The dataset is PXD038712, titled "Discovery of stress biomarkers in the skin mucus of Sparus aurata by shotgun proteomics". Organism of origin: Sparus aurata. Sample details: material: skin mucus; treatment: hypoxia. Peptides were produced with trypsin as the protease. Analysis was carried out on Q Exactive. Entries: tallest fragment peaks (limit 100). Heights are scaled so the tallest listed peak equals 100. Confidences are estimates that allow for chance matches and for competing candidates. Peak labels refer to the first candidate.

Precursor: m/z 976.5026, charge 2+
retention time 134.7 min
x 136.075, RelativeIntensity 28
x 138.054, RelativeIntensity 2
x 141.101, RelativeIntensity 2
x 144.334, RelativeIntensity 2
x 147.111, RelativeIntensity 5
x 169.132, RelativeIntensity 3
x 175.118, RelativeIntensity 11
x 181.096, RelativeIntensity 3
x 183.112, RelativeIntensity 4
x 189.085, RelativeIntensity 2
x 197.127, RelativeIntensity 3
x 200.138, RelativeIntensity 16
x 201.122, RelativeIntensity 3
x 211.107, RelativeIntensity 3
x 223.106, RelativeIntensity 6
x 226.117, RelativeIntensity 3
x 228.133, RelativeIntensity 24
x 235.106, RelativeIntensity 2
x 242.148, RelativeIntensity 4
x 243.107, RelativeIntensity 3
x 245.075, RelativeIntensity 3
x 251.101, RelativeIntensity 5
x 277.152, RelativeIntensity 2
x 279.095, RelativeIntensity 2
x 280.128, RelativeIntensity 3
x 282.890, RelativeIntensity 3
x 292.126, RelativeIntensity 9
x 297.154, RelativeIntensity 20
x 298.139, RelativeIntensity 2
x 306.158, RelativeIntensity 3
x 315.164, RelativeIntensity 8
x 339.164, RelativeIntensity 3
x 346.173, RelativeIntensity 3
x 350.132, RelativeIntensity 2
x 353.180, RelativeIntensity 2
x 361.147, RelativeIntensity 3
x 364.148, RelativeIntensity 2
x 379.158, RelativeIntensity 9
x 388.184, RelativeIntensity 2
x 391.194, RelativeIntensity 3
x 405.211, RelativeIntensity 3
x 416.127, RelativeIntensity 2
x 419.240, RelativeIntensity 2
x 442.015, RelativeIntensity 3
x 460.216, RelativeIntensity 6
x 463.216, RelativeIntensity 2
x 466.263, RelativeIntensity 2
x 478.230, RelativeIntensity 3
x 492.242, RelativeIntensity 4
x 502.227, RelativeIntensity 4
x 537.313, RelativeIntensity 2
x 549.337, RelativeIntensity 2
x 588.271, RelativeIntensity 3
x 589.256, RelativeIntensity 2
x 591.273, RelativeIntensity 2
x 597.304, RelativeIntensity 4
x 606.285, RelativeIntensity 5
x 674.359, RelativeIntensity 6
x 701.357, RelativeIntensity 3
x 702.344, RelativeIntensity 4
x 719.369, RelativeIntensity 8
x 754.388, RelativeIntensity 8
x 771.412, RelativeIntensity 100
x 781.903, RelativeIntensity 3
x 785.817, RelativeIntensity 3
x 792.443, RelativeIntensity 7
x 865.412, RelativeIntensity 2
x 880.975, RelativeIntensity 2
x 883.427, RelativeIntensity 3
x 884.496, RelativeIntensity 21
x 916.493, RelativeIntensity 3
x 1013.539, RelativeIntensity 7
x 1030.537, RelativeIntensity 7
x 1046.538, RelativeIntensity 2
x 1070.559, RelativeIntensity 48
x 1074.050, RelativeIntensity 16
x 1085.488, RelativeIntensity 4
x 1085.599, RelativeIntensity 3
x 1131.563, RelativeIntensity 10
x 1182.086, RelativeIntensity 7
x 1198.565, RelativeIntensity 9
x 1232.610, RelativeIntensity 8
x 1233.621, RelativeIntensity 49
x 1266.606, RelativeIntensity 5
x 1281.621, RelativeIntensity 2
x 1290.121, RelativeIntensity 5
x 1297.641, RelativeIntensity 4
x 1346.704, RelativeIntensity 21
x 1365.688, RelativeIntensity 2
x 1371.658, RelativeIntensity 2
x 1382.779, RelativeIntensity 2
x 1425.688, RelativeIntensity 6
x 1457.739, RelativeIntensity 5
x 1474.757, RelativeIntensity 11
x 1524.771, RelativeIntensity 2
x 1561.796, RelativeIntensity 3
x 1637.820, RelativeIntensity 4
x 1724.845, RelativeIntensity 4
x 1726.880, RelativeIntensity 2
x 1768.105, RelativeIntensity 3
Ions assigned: 175.118 is y1 +R | 306.158 is y2 +M | 419.240 is y3 +L | 674.359 is y6 +PSA | 771.412 is y7 +P | 884.496 is y8 +I | 1013.539 is y9 +E | 1070.559 is y10 +G | 1233.621 is y11 +Y | 1346.704 is y12 +L | 1474.757 is y13 +Q | 1637.820 is y14 +Y | 1724.845 is y15 +S | 228.133 is b2 +NL | 315.164 is b3 +S | 478.230 is b4 +Y | 606.285 is b5 +Q | 719.369 is b6 +L | 754.388 is y7-17 | 1457.739 is y13-17 | 211.107 is b2-17 | 297.154 is b3-18 | 298.139 is b3-17 | 460.216 is b4-18 | 588.271 is b5-18 | 589.256 is b5-17 | 701.357 is b6-18 | 702.344 is b6-17 | 200.138 is a2 | 183.112 is int(LS-18) | 201.122 is int(LS) | 223.106 is int(SY-28) | 242.148 is int(QL) | 251.101 is int(SY) | 277.152 is int(LY) | 292.126 is int(YQ) | 350.132 is int(YGE) | 353.180 is int(PPSA) | 361.147 is int(SYQ-18) | 379.158 is int(SYQ) | 405.211 is int(YQL) | 463.216 is int(LYGE) | 466.263 is int(PPSAL) | 492.242 is int(LSYQ) | 597.304 is int(PPSALM) | 136.075 is imm Y
Peptide: NLSYQLYGEIPPSALMR [0.99]
Mods: none | Theoretical neutral mass: 1950.9873 Da | Mass error: +1.7 ppm | Bonds covered: 13 of 16 | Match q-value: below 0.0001 | Protein: Plakophilin 3a (PKP3, A0A671U3G5) | Observed mass: 1950.991 Da